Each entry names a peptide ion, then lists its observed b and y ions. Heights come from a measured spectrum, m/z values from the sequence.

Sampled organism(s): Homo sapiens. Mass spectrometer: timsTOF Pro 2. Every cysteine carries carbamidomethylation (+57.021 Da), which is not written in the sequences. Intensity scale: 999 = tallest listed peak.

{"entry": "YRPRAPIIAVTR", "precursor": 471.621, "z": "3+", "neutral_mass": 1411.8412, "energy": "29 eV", "ions": [[280.182, 158, "y5^2+"], [287.166, 440, "b4^2+"], [375.235, 110, "y3"], [446.272, 563, "y4"], [484.295, 308, "b8^2+"], [519.814, 326, "b9^2+"], [547.346, 999, "y10^2+"], [559.356, 418, "y5"], [569.348, 286, "b10^2+"], [573.326, 326, "b4"], [619.872, 255, "b11^2+"], [644.363, 255, "b5"], [672.440, 282, "y6"], [741.415, 251, "b6"], [769.493, 326, "y7"], [840.530, 158, "y8"], [854.500, 242, "b7"], [1137.689, 180, "b10"]]}

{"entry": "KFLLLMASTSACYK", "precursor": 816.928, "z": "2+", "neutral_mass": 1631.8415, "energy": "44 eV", "ions": [[276.171, 715, "b2"], [389.255, 508, "b3"], [470.207, 577, "y3"], [502.339, 655, "b4"], [541.244, 525, "y4"], [615.423, 810, "b5"], [628.276, 517, "y5"], [729.324, 491, "y6"], [746.463, 344, "b6"], [816.356, 388, "y7"], [817.500, 215, "b7"], [887.393, 999, "y8"], [904.532, 405, "b8"], [1018.433, 732, "y9"], [1131.517, 999, "y10"], [1244.601, 629, "y11"], [1357.685, 362, "y12"], [1504.754, 448, "y13"]]}

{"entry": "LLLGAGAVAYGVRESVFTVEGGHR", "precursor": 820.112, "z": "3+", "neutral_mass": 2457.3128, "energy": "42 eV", "ions": [[227.175, 263, "b2"], [312.178, 290, "y2"], [340.259, 266, "b3"], [426.221, 280, "y4"], [451.728, 349, "y8^2+"], [468.318, 280, "b5"], [525.340, 145, "b6"], [555.263, 232, "y5"], [654.332, 124, "y6"], [685.893, 349, "b14^2+"], [687.350, 239, "y12^2+"], [755.379, 301, "y7"], [765.395, 118, "y14^2+"], [766.482, 218, "b9"], [846.926, 214, "y15^2+"], [882.445, 425, "y16^2+"], [902.448, 308, "y8"], [931.979, 377, "y17^2+"], [967.498, 138, "y18^2+"], [996.008, 636, "y19^2+"], [1031.527, 149, "y20^2+"], [1060.038, 999, "y21^2+"], [1088.548, 180, "y10"], [1116.580, 425, "y22^2+"], [1142.608, 152, "b23^2+"], [1173.122, 190, "y23^2+"]]}

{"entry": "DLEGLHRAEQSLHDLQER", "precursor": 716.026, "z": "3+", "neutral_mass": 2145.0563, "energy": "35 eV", "ions": [[399.199, 999, "y6^2+"], [455.741, 819, "y7^2+"], [545.304, 467, "y4"], [575.286, 443, "b10^2+"], [618.802, 138, "b11^2+"], [627.807, 508, "y10^2+"], [660.331, 293, "y5"], [663.326, 377, "y11^2+"], [675.344, 371, "b12^2+"], [741.376, 580, "y12^2+"], [743.873, 676, "b13^2+"], [797.390, 365, "y6"], [801.387, 353, "b14^2+"], [809.906, 138, "y13^2+"], [821.426, 203, "b7"], [866.448, 497, "y14^2+"], [894.959, 891, "y15^2+"], [959.480, 425, "y16^2+"], [1021.506, 347, "b9"], [1236.597, 293, "b11"], [1349.681, 323, "b12"]]}

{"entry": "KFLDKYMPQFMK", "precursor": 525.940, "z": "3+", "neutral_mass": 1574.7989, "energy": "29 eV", "ions": [[504.282, 250, "b4"], [553.280, 336, "y4"], [632.377, 189, "b5"], [650.333, 357, "y5"], [650.825, 729, "y10^2+"], [724.359, 999, "y11^2+"], [781.374, 240, "y6"], [795.440, 107, "b6"], [944.437, 148, "y7"], [1072.532, 97, "y8"], [1151.592, 178, "b9"], [1187.559, 235, "y9"]]}